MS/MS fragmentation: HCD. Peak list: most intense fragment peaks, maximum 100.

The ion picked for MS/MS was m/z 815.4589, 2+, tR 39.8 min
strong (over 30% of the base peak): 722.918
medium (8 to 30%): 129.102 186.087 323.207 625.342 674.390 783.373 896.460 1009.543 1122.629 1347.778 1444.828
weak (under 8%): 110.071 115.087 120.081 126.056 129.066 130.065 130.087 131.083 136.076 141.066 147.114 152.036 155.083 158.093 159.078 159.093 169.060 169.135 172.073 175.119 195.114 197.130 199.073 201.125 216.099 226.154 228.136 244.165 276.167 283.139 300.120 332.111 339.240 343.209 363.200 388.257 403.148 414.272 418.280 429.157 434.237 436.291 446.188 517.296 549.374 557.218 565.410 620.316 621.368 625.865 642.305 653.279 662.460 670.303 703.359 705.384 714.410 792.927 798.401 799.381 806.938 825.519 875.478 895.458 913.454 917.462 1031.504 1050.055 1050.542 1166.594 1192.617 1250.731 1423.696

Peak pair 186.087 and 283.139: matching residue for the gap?
The spacing of 97.052 matches proline (P), whose residue mass is 97.053.

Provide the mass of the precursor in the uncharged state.
Take the m/z, subtract 1.00728, multiply what remains by 2, and you get 1628.903 Da.

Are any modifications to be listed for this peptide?
No.

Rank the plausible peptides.
GQPPKLLIYWASTR
Match confidence: 99%

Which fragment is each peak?
y1 (175.119); y2 (276.167); y3 (363.200); y4 (434.237); y5 (620.316); y6 (783.373); y7 (896.460); y8 (1009.543); y9 (1122.629); y10 (1250.731); y10²⁺ (625.865); y11 (1347.778); y11²⁺ (674.390); y12 (1444.828); y12²⁺ (722.918); b2 (186.087); b3 (283.139); b6 (621.368); y12-NH3²⁺ (714.410); b2-NH3 (169.060); a2 (158.093); prec-NH3²⁺ (806.938); internal AS-CO (131.083); internal AS-H2O (141.066); internal AS (159.078); internal PP (195.114); internal PK (226.154); internal PPK (323.207); internal PKL (339.240); internal PPKL (436.291); internal PPKLL (549.374); internal PKLLI (565.410); internal PPKLLI (662.460); imm. Y (136.076); imm. W (159.093)